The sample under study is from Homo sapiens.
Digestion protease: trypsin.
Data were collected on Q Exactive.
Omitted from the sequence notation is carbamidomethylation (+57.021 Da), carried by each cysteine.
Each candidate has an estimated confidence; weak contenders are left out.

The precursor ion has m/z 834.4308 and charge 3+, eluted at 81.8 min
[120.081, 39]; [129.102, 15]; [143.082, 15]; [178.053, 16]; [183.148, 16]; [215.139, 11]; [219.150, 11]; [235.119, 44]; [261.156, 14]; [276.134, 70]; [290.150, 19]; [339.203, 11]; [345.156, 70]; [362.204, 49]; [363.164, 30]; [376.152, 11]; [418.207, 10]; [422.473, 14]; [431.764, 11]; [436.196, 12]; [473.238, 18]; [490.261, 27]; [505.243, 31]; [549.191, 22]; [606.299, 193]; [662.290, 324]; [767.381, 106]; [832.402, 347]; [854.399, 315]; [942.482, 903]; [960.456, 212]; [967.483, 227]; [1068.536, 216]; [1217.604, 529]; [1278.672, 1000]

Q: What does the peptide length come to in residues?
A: 21 residues long.

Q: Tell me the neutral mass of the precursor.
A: From (m/z − 1.00728) × 3 we get 2500.271 Da.

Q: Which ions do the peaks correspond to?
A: y2 +NK = 261.156, y3 +T = 362.204, y4 +Q = 490.261, y6 +NY = 767.381, y7 +S = 854.399, y8 +L = 967.483, y9 +T = 1068.536, y11 +PL = 1278.672, y16++ = 942.482, b1 +(carb)-V = 143.082, b2 +F = 290.150, b3 +Q = 418.207, b4 +S = 505.243, y1-H2O = 129.102, y4-NH3 = 473.238, internal LT = 215.139, internal PH = 235.119, internal FQ = 276.134, internal FQS-H2O = 345.156, internal FQS = 363.164, internal PHENK = 606.299, imm. F = 120.081

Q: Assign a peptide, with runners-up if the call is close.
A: (carb)-VFQSLPHENKPLTLSNYQTNK, probability 85%

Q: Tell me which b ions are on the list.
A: b1, b2, b3 and b4.

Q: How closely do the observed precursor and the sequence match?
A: The theoretical m/z is 834.4310, which gives an error of -0.2 ppm.